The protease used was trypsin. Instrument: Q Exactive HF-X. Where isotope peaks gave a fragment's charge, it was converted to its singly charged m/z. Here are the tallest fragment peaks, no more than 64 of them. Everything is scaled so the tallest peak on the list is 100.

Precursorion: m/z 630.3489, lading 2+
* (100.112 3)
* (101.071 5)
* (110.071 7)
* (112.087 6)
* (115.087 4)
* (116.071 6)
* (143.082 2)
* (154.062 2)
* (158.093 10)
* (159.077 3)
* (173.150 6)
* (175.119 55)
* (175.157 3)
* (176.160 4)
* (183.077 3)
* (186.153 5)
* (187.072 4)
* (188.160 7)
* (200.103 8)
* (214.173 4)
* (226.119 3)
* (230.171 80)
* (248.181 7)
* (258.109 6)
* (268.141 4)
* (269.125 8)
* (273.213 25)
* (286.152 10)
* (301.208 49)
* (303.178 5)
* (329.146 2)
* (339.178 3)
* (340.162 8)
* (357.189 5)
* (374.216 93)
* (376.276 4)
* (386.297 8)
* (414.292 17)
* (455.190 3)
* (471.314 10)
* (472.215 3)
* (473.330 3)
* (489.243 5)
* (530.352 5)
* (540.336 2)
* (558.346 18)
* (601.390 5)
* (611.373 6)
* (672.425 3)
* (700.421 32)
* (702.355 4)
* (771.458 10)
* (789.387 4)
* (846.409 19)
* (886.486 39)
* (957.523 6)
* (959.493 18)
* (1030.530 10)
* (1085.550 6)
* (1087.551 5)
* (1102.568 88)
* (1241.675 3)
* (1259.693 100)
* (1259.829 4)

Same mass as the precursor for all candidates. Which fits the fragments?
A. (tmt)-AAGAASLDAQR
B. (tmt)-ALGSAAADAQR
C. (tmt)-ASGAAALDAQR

(tmt)-ALGSAAADAQR, choice B.

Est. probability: 0.99
Peak labels: 1259.693 (p), 374.216 (y3), 230.171 (whole tag), 175.119 (y1), 301.208 (b1), 886.486 (b8), 700.421 (b6), 273.213 (a1), 846.409 (y9), 558.346 (b4), 959.493 (y10), 414.292 (b2), 771.458 (b7), 286.152 (y2-NH3), 471.314 (b3), 158.093 (y1-NH3), 200.103 (internal AQ), 386.297 (a2), 957.523 (b9), 258.109 (internal AAD), 112.087 (immonium R-NH3), 611.373 (b5-H2O), 357.189 (y3-NH3), 303.178 (y2), 489.243 (y4), 101.071 (immonium Q), 530.352 (a4), 187.072 (internal AD), 115.087 (internal AA-CO), 789.387 (y8), 702.355 (y7), 159.077 (internal SA), 672.425 (a6), 472.215 (y4-NH3), 143.082 (internal AA), 329.146 (internal AAAD), 540.336 (b4-H2O)